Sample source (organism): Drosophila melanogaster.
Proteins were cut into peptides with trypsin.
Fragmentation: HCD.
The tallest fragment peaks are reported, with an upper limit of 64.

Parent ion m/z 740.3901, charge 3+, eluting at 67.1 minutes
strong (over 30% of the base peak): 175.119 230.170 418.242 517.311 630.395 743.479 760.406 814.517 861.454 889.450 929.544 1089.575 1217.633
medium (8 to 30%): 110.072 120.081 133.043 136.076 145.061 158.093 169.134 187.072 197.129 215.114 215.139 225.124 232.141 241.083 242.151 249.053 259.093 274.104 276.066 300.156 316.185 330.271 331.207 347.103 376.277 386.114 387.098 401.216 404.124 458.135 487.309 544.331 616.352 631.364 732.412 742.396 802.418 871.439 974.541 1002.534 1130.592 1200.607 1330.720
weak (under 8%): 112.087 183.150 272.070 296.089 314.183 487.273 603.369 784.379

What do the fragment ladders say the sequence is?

The precursor has m/z 740.3901 and charge 3+, which gives a neutral mass of 2218.148 Da.

Here is the y series, read from the C-terminus and starting from water plus a proton (19.018):
y1 175.119: +156.101 = R
y2 232.141: +57.022 = G
y3 331.207: +99.066 = V
y4 418.242: +87.035 = S
y5 517.311: +99.069 = V
y6 630.395: +113.084 = L/I
y7 743.479: +113.084 = L/I
y8 814.517: +71.038 = A
y9 929.544: +115.027 = D
y10 1089.575: +160.031 = C(+57.02)
y11 1217.633: +128.058 = Q
y12 1330.720: +113.087 = L/I
MH+ - last y ion: 888.44 = an open gap

b-ion series, N-terminus onward, starting at 1.007 (a proton):
b2 145.061: +144.054 = a gap, perhaps G + S
b3 274.104: +129.043 = E
b4 631.364: +357.260 = K(+229.16)
b5 760.406: +129.042 = E
b6 889.450: +129.044 = E
b7 1002.534: +113.084 = L/I
b8 1130.592: +128.058 = Q

These singly charged ions give only part of the sequence: (144.054 Da)EK[TMT6plex]EELQC[Carbamidomethyl]DALLVSVGR. Each L may be isoleucine.

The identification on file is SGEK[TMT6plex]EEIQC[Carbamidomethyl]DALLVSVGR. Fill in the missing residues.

- SG: calculated 144.053, observed 144.054
Its calculated mass is 2218.147 Da, and the precursor gives 2218.148.

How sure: very strong, 99%
Assigned peaks:
y1: 175.119
y2: 232.141
y3: 331.207
y4: 418.242
y5: 517.311
y6: 630.395
y7: 743.479
y8: 814.517
y9: 929.544
y10: 1089.575
y11: 1217.633
y12: 1330.720
b2: 145.061
b3: 274.104
b4: 631.364
b4^2: 316.185
b5: 760.406
b6: 889.450
b7: 1002.534
b8: 1130.592
y1-NH3: 158.093
y2-NH3: 215.114
y3-NH3: 314.183
y4-NH3: 401.216
y11-NH3: 1200.607
b5-H2O: 742.396
b6-H2O: 871.439
a4: 603.369
a5: 732.412
a6: 861.454
a7: 974.541
internal GE: 187.072
internal EE-H2O: 241.083
internal IQ: 242.151
internal EE: 259.093
internal C[Carbamidomethyl]D: 276.066
internal DAL: 300.156
internal C[Carbamidomethyl]DA: 347.103
internal QC[Carbamidomethyl]D: 404.124
internal EK[TMT6plex]: 487.309
internal GEK[TMT6plex]: 544.331
internal EK[TMT6plex]E: 616.352
immonium R-NH3: 112.087
immonium C(cam): 133.043
cleaved tag: 230.170